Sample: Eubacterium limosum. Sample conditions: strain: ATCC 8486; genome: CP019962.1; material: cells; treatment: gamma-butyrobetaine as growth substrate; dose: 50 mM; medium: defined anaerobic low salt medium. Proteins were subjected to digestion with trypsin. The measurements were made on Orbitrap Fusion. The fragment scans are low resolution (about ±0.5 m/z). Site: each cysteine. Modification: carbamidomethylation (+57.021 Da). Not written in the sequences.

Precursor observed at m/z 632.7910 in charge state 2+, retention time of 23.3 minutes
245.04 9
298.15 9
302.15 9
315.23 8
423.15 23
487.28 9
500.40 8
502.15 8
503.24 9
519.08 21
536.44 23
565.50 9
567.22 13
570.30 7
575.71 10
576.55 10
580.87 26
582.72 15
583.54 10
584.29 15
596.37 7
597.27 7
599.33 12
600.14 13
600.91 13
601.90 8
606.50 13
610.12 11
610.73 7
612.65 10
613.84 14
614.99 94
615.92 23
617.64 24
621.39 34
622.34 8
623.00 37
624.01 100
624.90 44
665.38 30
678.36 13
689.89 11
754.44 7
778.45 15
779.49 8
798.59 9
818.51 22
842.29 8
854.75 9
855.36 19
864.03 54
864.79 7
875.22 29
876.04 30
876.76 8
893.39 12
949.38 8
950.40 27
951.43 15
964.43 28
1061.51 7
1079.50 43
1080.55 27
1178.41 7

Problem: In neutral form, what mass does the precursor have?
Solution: The neutral mass is 1263.567 Da, from (m/z − 1.00728) × 2.

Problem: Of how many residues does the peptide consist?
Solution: The peptide has 11 residues.

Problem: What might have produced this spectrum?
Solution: GQEGDIELM[+15.9949]EK, probability 99%

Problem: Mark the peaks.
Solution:
  298.15 b3-NH3
  315.23 b3
  423.15 y3
  487.28 b5
  536.44 y4
  600.14 b6
  624.01 prec-H2O²⁺
  665.38 y5
  778.45 y6
  779.49 y6 isotope
  842.29 b8
  893.39 y7
  950.40 y8
  951.43 y8 isotope
  1061.51 y9-H2O
  1079.50 y9
  1080.55 y9 isotope

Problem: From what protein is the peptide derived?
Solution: NADH dehydrogenase (B2M23_16040, A0AAC9W4I4), residues 477 to 487; the same sequence is also encoded elsewhere (other genes: 1).